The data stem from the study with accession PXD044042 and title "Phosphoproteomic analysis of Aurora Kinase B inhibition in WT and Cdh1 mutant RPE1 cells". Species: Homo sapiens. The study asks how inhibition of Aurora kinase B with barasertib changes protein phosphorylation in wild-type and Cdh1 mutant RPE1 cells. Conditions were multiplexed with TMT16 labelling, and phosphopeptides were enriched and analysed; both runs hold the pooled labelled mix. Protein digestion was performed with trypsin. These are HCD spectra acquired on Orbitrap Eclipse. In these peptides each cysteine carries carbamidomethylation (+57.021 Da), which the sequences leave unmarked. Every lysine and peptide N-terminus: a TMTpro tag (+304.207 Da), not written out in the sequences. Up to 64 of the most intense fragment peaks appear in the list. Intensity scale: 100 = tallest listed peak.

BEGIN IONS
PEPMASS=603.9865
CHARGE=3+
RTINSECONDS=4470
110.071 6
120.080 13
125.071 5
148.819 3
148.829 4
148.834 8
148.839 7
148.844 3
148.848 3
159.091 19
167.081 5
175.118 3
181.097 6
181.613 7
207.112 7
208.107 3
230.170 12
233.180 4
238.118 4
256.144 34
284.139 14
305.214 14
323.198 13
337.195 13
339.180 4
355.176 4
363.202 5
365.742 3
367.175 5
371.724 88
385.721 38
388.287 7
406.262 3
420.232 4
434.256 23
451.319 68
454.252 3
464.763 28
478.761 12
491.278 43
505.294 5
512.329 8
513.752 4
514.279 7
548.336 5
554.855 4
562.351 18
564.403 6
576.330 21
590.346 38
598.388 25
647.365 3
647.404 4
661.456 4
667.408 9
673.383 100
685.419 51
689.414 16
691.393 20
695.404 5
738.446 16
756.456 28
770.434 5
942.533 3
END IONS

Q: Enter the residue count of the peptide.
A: The peptide is 10 residues long.

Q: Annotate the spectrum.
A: y(1) (451.319), y(2) (598.388), y(3) (685.419), y(4) (756.456), y(5) (942.533), b(1) (434.256), b(2) (491.278), b(3) (590.346), y(3)-H2O (667.408), y(4)-H2O (738.446), b(4)-H3PO4 (673.383), b(5)-H3PO4 (770.434), a(1) (406.262), a(3) (562.351), int. PW-CO (256.144), int. PW (284.139), int. PWA (355.176), F immonium (120.080), W immonium (159.091), whole tag (305.214)

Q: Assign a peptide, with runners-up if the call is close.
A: EGVT[Phospho]PWASFK - almost certain

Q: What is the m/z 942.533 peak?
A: Ion y(5) is the peak at m/z 942.533: the last 5 residues (WASFK), charge 1+.

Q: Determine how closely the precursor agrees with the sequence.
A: The m/z calculates to 603.9859, so the error is +1.0 ppm.